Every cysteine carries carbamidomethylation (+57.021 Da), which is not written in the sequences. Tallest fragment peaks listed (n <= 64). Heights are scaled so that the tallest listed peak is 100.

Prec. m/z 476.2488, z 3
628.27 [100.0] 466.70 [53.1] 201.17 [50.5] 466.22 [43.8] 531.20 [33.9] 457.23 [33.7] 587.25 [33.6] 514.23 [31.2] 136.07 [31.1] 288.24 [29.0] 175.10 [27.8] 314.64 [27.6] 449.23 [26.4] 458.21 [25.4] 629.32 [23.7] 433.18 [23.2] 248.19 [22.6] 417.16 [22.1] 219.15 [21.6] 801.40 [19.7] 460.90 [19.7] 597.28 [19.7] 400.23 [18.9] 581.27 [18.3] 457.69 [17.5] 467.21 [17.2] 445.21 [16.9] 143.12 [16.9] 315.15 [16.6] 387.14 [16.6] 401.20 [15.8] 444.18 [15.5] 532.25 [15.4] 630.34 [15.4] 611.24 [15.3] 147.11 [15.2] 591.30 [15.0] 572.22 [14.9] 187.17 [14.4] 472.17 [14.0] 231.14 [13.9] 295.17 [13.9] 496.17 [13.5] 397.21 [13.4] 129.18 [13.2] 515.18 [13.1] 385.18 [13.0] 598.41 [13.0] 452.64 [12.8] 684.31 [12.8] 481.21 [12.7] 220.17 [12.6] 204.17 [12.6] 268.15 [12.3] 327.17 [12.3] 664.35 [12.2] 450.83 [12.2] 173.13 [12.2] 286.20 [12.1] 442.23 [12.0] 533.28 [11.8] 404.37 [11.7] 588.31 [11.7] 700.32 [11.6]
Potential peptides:
1. AELATELAPNNQR (prob. 99%)
Modifications: none
Chemical formula: C59H99N19O22
Calculated mass: 1425.7212 Da
Bonds covered: 6 of 12
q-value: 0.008
Species: Trichodesmium erythraeum
Precursor neutral mass: 1425.725 Da
Stretches of unproven order: A1-E2, L3-A4, T5-A8, N11-Q12
Matched peaks:
- 175.10: y1
- 201.17: b2
- 385.18: b4
- 400.23: b8^2 or y3-NH3
- 417.16: y3
- 514.23: y4-NH3
- 515.18: y4-NH3 13C
- 531.20: y4
- 532.25: y4 13C
- 597.28: b6-H2O
- 611.24: y5-NH3
- 628.27: y5
- 629.32: y5 13C

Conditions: Sample: Trichodesmium erythraeum IMS101. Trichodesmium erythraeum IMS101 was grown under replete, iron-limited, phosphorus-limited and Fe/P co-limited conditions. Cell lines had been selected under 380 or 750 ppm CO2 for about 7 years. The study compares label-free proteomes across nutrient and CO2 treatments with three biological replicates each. Digestion enzyme: trypsin. The spectra were recorded on Orbitrap Fusion. Low-resolution MS/MS; allow 0.5 m/z on fragment masses.